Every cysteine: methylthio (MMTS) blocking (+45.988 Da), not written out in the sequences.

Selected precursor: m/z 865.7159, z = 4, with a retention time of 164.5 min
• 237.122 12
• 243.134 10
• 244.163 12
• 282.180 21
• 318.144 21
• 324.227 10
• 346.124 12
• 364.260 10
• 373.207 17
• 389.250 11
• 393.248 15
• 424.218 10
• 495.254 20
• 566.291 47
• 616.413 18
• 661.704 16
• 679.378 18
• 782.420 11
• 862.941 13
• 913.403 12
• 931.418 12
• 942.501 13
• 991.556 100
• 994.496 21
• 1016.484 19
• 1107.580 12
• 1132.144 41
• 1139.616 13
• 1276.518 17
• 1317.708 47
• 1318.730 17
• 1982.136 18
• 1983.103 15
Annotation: y(17)++ (991.556), y(20)++ (1132.144), y(7)+++ (282.180), y(5) (616.413), b(4) (373.207), a(3) (244.163), y(3) (389.250)
First choice: GTITYYTSFYPALPVLTLEEIQDLDKVNKK, possible
Further peaks fit a co-eluting peptide: ATGQEMDVVSEEPLIEWLAANYK, 3+, precursor 865.09. Ions: y(3) (424.218), y(4) (495.254), y(5) (566.291), y(6) (679.378), b(9) (931.418), y(8) (994.496), y(9) (1107.580), y(11) (1317.708)

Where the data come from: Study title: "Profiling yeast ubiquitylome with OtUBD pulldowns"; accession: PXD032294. The biological source of the sample is Saccharomyces cerevisiae. Cleavage enzyme: trypsin. Instrument of acquisition: Q Exactive.